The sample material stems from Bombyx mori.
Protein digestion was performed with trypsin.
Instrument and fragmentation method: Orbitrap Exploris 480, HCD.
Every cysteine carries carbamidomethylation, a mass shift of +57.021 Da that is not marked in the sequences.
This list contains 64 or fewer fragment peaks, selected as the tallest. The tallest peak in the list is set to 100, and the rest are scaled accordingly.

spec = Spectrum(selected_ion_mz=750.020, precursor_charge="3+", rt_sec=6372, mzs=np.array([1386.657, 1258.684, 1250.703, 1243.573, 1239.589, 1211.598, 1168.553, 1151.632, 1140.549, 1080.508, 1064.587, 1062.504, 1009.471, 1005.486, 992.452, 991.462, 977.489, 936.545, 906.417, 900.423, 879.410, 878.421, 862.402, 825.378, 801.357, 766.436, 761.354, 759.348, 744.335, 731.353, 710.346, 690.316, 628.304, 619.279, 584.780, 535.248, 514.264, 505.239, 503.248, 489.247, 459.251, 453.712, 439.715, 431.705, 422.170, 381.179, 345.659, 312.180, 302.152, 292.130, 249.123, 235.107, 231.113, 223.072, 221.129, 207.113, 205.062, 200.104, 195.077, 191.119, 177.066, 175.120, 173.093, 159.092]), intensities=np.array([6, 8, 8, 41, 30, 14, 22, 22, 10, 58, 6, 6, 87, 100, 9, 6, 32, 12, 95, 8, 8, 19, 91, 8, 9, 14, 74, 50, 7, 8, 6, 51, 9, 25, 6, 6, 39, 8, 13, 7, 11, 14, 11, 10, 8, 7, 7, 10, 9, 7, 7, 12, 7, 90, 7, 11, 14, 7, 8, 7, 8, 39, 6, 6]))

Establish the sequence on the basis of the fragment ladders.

The precursor ion at m/z 750.020 carries charge 3+, so its neutral mass is 2247.038 Da.

y ladder, starting at 19.018 for water plus a proton, read from the C-terminus:
y1 175.120: +156.102 = R
y2 312.180: +137.060 = H
y3 459.251: +147.071 = F
y4 619.279: +160.028 = C(+57.02)
y5 690.316: +71.037 = A
y6 761.354: +71.038 = A
y7 862.402: +101.048 = T
y8 1009.471: +147.069 = F
y9 1080.508: +71.037 = A
y10 1243.573: +163.065 = Y
From the last y ion up to MH+: 1004.47 = residues left unassigned

Stepping through the b ions from the N-terminus, beginning from a proton (1.007):
b 514.264: +513.257 = residues left unassigned
b 628.304: +114.040 = a mass that would fit N, or G + G
b 759.348: +131.044 = M
b 906.417: +147.069 = F
b 1005.486: +99.069 = V
b 1168.553: +163.067 = Y
b 1239.589: +71.036 = A
b 1386.657: +147.068 = F

These steps get as far as <513.257><114.040>MFVYAFTAACFHR, leaving the gaps open.

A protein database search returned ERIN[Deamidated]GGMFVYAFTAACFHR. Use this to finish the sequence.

Gap 513.257 -> ERIN[Deamidated] (513.255)
Gap 114.040 -> GG (114.043)
Whole peptide: calculated 2247.035 Da, measured 2247.038.

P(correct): 95%
Fragment ions: y1 at 175.120, y2 at 312.180, y3 at 459.251, y4 at 619.279, y5 at 690.316, y5^2+ at 345.659, y6 at 761.354, y6^2+ at 381.179, y7 at 862.402, y7^2+ at 431.705, y8 at 1009.471, y8^2+ at 505.239, y9 at 1080.508, y10 at 1243.573, b4 at 514.264, b6 at 628.304, b7 at 759.348, b8 at 906.417, b8^2+ at 453.712, b9 at 1005.486, b9^2+ at 503.248, b10 at 1168.553, b10^2+ at 584.780, b11 at 1239.589, b12 at 1386.657, y8-H2O at 991.462, y8-NH3 at 992.452, y9-H2O at 1062.504, b3-H2O^2+ at 191.119, b4-NH3^2+ at 249.123, a7 at 731.353, a8 at 878.421, a9 at 977.489, a10 at 1140.549, a11 at 1211.598, int(TA) at 173.093, int(YA-CO) at 207.113, int(YA) at 235.107